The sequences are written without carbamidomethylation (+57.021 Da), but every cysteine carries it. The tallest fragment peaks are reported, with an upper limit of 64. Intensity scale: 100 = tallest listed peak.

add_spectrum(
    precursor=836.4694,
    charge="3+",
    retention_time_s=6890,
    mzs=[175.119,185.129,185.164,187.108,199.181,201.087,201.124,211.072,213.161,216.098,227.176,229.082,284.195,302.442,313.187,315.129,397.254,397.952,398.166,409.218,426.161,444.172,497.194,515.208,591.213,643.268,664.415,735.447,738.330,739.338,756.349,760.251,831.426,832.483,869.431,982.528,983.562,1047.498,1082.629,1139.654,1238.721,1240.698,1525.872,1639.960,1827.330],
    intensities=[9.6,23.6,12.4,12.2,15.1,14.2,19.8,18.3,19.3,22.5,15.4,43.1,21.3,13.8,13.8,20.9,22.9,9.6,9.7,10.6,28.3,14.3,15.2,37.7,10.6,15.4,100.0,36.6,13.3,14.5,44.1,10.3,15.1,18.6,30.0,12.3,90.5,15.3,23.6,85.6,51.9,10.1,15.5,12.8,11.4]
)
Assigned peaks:
y3+ 397.25
y6+ 664.42
y7+ 735.45
y9+ 983.56
y10+ 1082.63
y11+ 1139.65
y12+ 1238.72
y15+ 1525.87
b2+ 229.08
b4+ 444.17
b5+ 515.21
b6+ 643.27
b7+ 756.35
b8+ 869.43
b9+ 982.53
b2-H2O+ 211.07
b4-H2O+ 426.16
b5-H2O+ 497.19
b7-H2O+ 738.33
a2+ 201.09
internal-LL-CO 199.18
internal-LS 201.12
internal-SQ 216.10
internal-LL 227.18
internal-AQL 313.19
Potential peptides:
- [Acetyl]-ADSQAQLLLSTVVGVFTAPGLHLK (very likely)
Formula: C114H187N29O34; Precursor mass error: +2.7 ppm; From protein: Angiotensinogen (AGT, P01019); Organism: Homo sapiens; Measured neutral mass: 2506.386 Da; Order taken from the database: A1-D2, S3-Q4, S10-V12, F16-T17, P19-L21, H22-K24

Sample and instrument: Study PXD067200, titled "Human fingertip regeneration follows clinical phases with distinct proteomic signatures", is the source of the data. Source species: Homo sapiens. Human fingertip amputations were treated with a silicone finger cap with a reservoir from which wound fluid was collected at regular intervals during regeneration. Wound fluid proteomes were profiled by gel-based LC-MS/MS to characterize four clinically defined regeneration phases (coagulation, hypergranulation, proliferation, epithelialization). Each wound fluid sample was separated on a gel and cut into several regions that were measured separately. Sample conditions: material: wound fluid; clinical group: fingertip amputation wound; treatment: silicone finger cap. Protease used: trypsin. The peptides were measured on Q Exactive HF.